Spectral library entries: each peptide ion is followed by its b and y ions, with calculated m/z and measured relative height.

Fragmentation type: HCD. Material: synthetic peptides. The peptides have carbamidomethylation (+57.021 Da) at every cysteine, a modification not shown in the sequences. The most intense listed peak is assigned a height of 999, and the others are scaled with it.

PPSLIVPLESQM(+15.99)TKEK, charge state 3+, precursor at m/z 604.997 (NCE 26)
picco 147.113 int. 103 y1
picco 195.113 int. 34 b2
picco 276.155 int. 39 y2
picco 390.700 int. 30 y6++
picco 395.229 int. 86 b4
picco 404.250 int. 28 y3
picco 434.216 int. 347 y7++
picco 498.737 int. 47 y8++
picco 505.298 int. 43 y4
picco 508.313 int. 272 b5
picco 603.805 int. 549 y10++
picco 607.381 int. 999 b6
picco 652.333 int. 157 y5
picco 653.340 int. 108 y11++
picco 709.882 int. 52 y12++
picco 780.392 int. 129 y6
picco 817.518 int. 215 b8
picco 833.940 int. 159 b15++
picco 858.466 int. 533 y15++
picco 867.424 int. 307 y7
picco 946.561 int. 150 b9
picco 996.467 int. 183 y8
picco 1206.604 int. 204 y10

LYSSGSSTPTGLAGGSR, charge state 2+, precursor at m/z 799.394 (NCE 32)
picco 175.119 int. 41 y1
picco 262.151 int. 9 y2
picco 277.155 int. 196 b2
picco 319.172 int. 39 y3
picco 364.187 int. 63 b3
picco 376.194 int. 110 y4
picco 408.222 int. 29 y9++
picco 447.231 int. 151 y5
picco 451.219 int. 7 b4
picco 458.746 int. 11 y10++
picco 508.240 int. 13 b5
picco 560.315 int. 23 y6
picco 595.272 int. 13 b6
picco 617.337 int. 88 y7
picco 661.321 int. 10 y15++
picco 682.304 int. 9 b7
picco 718.384 int. 38 y8
picco 783.352 int. 8 b8
picco 815.437 int. 999 y9
picco 916.485 int. 191 y10
picco 1003.517 int. 245 y11
picco 1090.549 int. 159 y12
picco 1147.570 int. 223 y13
picco 1234.602 int. 182 y14
picco 1321.634 int. 335 y15
picco 1484.698 int. 17 y16

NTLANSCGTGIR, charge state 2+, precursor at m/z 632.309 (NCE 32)
picco 175.119 int. 72 y1
picco 216.098 int. 399 b2
picco 288.203 int. 15 y2
picco 329.182 int. 165 b3
picco 332.166 int. 3 y6++
picco 345.224 int. 54 y3
picco 375.682 int. 8 y7++
picco 400.219 int. 53 b4
picco 432.703 int. 16 y8++
picco 446.272 int. 27 y4
picco 468.222 int. 8 y9++
picco 503.294 int. 137 y5
picco 514.262 int. 8 b5
picco 524.764 int. 12 y10++
picco 575.288 int. 3 y11++
picco 601.294 int. 25 b6
picco 663.324 int. 172 y6
picco 750.356 int. 306 y7
picco 761.325 int. 7 b7
picco 864.399 int. 647 y8
picco 919.394 int. 20 b9
picco 935.436 int. 999 y9
picco 1048.520 int. 411 y10
picco 1149.568 int. 7 y11

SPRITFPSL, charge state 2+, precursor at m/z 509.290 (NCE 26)
picco 132.102 int. 91 y1
picco 185.092 int. 90 b2
picco 219.134 int. 31 y2
picco 278.166 int. 4 b5++
picco 316.187 int. 433 y3
picco 341.193 int. 12 b3
picco 351.700 int. 24 b6++
picco 400.227 int. 123 b7++
picco 443.743 int. 78 b8++
picco 454.277 int. 16 b4
picco 463.255 int. 44 y4
picco 555.325 int. 105 b5
picco 702.393 int. 999 b6
picco 833.488 int. 7 y7
picco 886.478 int. 171 b8